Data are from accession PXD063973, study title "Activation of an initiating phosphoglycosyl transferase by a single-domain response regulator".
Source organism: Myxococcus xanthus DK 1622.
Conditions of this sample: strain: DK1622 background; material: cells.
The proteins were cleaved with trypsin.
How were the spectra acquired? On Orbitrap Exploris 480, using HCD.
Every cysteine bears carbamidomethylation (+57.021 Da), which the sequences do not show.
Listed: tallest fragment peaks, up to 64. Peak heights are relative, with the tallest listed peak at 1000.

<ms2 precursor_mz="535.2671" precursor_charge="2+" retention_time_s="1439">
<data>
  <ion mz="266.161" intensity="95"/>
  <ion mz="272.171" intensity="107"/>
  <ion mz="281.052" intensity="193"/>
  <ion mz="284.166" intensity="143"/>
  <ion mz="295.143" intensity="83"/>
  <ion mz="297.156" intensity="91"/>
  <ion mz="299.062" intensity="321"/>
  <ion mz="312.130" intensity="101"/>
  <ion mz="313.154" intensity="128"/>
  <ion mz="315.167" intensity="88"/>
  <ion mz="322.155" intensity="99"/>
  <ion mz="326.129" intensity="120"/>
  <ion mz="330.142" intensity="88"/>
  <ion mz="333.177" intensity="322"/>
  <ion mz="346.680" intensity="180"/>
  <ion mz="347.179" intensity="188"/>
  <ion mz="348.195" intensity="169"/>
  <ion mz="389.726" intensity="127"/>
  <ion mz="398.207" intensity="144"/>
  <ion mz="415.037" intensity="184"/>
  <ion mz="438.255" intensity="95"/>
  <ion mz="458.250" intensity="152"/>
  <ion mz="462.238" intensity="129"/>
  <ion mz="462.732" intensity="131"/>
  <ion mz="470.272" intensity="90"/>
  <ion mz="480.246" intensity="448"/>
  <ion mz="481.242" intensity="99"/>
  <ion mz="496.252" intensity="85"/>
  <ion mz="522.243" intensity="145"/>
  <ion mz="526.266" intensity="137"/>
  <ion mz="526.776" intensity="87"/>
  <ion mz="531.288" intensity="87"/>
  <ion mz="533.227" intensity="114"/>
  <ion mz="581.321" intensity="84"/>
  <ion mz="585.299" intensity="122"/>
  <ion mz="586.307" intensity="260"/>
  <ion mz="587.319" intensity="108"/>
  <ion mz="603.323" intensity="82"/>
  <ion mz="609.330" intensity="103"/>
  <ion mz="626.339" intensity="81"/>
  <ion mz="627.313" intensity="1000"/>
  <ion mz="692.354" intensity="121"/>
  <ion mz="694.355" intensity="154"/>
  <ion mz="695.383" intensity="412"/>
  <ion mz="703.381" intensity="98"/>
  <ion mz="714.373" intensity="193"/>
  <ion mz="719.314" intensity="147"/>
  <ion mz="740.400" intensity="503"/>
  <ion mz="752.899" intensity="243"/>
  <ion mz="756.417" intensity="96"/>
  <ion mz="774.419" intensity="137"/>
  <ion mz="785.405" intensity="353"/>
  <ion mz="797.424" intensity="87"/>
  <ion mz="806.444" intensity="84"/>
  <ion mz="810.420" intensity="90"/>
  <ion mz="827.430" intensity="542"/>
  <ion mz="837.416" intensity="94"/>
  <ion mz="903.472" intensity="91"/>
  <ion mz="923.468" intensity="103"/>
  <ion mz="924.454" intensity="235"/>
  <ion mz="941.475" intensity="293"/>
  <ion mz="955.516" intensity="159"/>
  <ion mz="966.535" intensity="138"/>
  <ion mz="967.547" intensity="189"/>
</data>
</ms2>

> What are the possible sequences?
GANSLFFGEK, probability 99%

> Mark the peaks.
333.177 = y(3); 480.246 = y(4); 627.313 = y(5); 740.400 = y(6); 827.430 = y(7); 941.475 = y(8); 330.142 = b(4); 315.167 = y(3)-H2O; 462.238 = y(4)-H2O; 923.468 = y(8)-H2O; 924.454 = y(8)-NH3; 462.732 = y(8)-NH3^2; 312.130 = b(4)-H2O; 526.266 = prec-H2O^2; 348.195 = int(SLF)